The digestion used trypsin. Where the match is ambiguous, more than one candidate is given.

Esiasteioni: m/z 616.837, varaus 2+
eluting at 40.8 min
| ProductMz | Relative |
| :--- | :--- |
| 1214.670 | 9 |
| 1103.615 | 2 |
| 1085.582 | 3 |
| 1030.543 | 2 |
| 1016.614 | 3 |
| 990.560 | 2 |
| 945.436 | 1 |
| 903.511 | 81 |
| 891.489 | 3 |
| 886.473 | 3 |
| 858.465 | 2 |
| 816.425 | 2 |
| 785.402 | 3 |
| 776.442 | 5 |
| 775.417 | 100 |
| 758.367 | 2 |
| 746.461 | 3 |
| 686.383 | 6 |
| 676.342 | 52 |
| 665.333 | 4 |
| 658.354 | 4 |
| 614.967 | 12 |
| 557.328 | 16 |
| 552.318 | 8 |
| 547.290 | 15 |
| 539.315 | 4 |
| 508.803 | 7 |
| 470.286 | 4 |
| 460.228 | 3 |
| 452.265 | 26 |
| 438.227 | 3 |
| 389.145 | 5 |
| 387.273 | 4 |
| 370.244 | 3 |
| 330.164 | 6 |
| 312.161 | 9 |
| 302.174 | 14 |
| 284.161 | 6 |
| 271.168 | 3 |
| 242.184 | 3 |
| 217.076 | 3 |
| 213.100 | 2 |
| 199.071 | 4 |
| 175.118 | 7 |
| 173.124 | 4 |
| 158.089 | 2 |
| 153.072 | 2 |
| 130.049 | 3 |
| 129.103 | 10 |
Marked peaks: 175.118 [y1] | 387.273 [y3] | 547.290 [y4] | 676.342 [y5] | 775.417 [y6] | 903.511 [y7] | 452.265 [y7^2+] | 1016.614 [y8] | 508.803 [y8^2+] | 1103.615 [y9] | 552.318 [y9^2+] | 130.049 [b1] | 217.076 [b2] | 330.164 [b3] | 557.328 [b5] | 686.383 [b6] | 945.436 [b8] | 158.089 [y1-17] | 271.168 [y2-17] | 370.244 [y3-17] | 658.354 [y5-18] | 758.367 [y6-17] | 886.473 [y7-17] | 1085.582 [y9-18] | 199.071 [b2-18] | 312.161 [b3-18] | 539.315 [b5-18] | 302.174 [a3] | 242.184 [internal IK] | 389.145 [internal VEC[Carbamidomethyl]]
Rank 1: [Acetyl]-SSIKVEC[Carbamidomethyl]VLR, high
Mods: acetylation on the N-terminus and carbamidomethylation on C7
Formula: C52H93N15O17S
Share of listed intensity explained: 84%
Cleavages seen: 9 of 9